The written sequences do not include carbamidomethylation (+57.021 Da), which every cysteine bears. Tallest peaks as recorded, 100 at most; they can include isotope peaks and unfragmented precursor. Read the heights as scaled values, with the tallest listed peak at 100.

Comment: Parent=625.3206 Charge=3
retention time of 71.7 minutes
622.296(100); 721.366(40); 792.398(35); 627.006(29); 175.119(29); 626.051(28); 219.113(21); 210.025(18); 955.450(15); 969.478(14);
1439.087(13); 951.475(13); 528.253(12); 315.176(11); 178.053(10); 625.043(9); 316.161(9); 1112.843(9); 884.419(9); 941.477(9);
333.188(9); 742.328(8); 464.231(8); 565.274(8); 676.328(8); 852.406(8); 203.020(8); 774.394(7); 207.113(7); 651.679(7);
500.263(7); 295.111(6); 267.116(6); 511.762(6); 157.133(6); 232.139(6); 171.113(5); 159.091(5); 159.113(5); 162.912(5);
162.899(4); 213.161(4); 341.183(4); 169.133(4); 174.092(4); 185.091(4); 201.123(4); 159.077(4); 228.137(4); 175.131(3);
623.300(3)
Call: SVGFHPSGTVLAVGTMTGR
Match probability: 90%
Modifications: none | Calculated mass: 1872.9516 Da | Mass error: -6.2 ppm | Bond coverage: 10 of 18 | Neutral mass: 1872.940 Da | Order not fixed by the main ion series: S1-H5, P6-V10
Interpreted peaks: 159.077 -> int. GT, 159.113 -> a(2), 171.113 -> int. AV, 175.119 -> y(1), 185.091 -> int. PS, 201.123 -> int. TV, 213.161 -> int. VL, 232.139 -> y(2), 315.176 -> y(3)-H2O, 316.161 -> y(3)-NH3, 333.188 -> y(3), 464.231 -> y(4), 500.263 -> a(5), 528.253 -> b(5), 565.274 -> y(5), 622.296 -> y(6), 623.300 -> y(6) iso1, 721.366 -> y(7), 774.394 -> y(8)-H2O, 792.398 -> y(8), 852.406 -> b(9)-H2O, 941.477 -> a(10), 951.475 -> b(10)-H2O, 969.478 -> b(10)

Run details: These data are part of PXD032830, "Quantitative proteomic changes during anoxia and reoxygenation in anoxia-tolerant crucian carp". Sample conditions: organism: Carassius carassius. Digestion protease: trypsin. Acquired on Q Exactive.